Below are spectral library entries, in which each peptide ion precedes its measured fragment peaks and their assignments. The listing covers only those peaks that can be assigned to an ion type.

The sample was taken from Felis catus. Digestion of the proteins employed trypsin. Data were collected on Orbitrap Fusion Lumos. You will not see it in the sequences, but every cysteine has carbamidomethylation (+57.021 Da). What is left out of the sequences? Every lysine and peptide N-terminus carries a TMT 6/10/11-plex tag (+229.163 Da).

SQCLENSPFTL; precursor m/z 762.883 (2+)
102.055 56 E immonium
120.080 198 F immonium
167.081 70 int SP-H2O
185.091 47 int SP
215.138 108 y2-H2O
217.133 467 int PF-CO
230.169 443 tag ion
233.149 283 y2
243.133 60 int LE
245.128 380 int PF
249.122 113 int FT
317.201 113 b1
328.165 168 int PFT-H2O
346.175 243 int PFT
362.208 111 y3-H2O
445.260 156 b2
459.259 151 y4-H2O
477.270 169 y4
577.295 127 a3
605.290 554 b3
690.379 107 a4
718.373 599 b4
819.419 128 a5
847.415 820 b5
933.463 109 a6
961.457 797 b6
1020.494 428 a7
1030.480 352 b7-H2O
1031.469 107 b7-NH3
1048.490 999 b7
How sure: almost certain, 99%

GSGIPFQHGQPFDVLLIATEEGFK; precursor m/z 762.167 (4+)
110.071 33 H immonium
120.080 37 F immonium
203.102 31 int TE-CO
213.086 25 int TE-H2O
230.169 85 tag ion
231.097 45 int TE
241.081 29 int EE-H2O
259.092 25 int EE
268.165 24 int GIP
323.145 23 int QHG
360.154 113 int PFD
376.275 280 y1
431.244 27 b3
459.223 44 int PFDV
516.333 38 a4
523.343 190 y2
527.286 47 b8^2+
544.327 227 b4
555.797 73 b9^2+
572.307 28 int PFDVL
580.364 517 y3
619.826 512 b10^2+
691.396 56 y4-H2O
695.325 27 int PFQHGQ
709.406 322 y4
741.886 80 b12^2+
788.447 49 b6
790.887 40 b13-NH3^2+
799.399 999 b13^2+
820.436 47 y5-H2O
838.447 129 y5
839.930 20 b14-H2O^2+
848.933 958 b14^2+
888.506 21 a7
891.478 89 y22^3+
896.468 27 b15-H2O^2+
896.965 39 b15-NH3^2+
905.475 823 b15^2+
916.506 130 b7
921.485 20 y6-H2O
939.495 192 y6
962.016 342 b16^2+
992.521 65 y7-H2O
1010.532 112 y7
1018.555 28 b17^2+
1053.563 66 b8
1105.605 29 y8-H2O
1110.588 26 b9
1123.619 30 y8
1210.647 23 a10
1238.643 114 b10
How sure: almost certain, 99%

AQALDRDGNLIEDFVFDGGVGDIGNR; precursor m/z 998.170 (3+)
120.080 52 F immonium
175.118 124 y1
230.170 157 tag ion
272.135 42 y2-NH3
273.211 42 a1
301.207 107 b1
329.156 58 y3-NH3
346.182 51 y3
429.265 55 b2
442.239 47 y4-NH3
442.761 35 b6^2+
459.266 663 y4
500.273 125 b7^2+
574.290 43 y5
577.292 60 b9-NH3^2+
585.805 107 b9^2+
613.385 76 b4
631.314 44 y6
633.832 50 b10-NH3^2+
642.348 215 b10^2+
698.890 130 b11^2+
728.411 182 b5
730.383 39 y7
763.409 192 b12^2+
820.923 999 b13^2+
827.395 47 y9-NH3
844.424 747 y9
894.458 271 b14^2+
943.990 172 b15^2+
959.452 149 y10
982.509 38 b7-NH3
992.493 111 precursor-NH3^3+
1017.523 34 b16^2+
1066.029 34 b17-H2O^2+
1075.037 380 b17^2+
1103.547 73 b18^2+
1106.519 249 y11
1132.059 94 b19^2+
1133.042 108 y21^2+
1153.575 105 b9-NH3
1205.586 88 y12
1266.657 63 b10-NH3
1267.618 130 b22^2+
1352.656 126 y13
1467.677 55 y14
1596.723 42 y15
How sure: almost certain, 99%

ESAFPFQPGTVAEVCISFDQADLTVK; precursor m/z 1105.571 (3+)
230.170 133 tag ion
373.186 108 int PFQ
376.276 381 y1
426.233 65 int PGTVA
446.244 119 b2
475.342 208 y2
517.281 330 b3
555.278 76 int PGTVAE
576.391 223 y3
664.350 768 b4
689.473 241 y4
804.501 143 y5
875.538 102 y6
908.469 237 b6
1003.606 102 y7
1008.530 239 a7
1036.527 999 b7
1118.625 124 y8
1265.695 113 y9
1352.714 196 y10
How sure: almost certain, 99%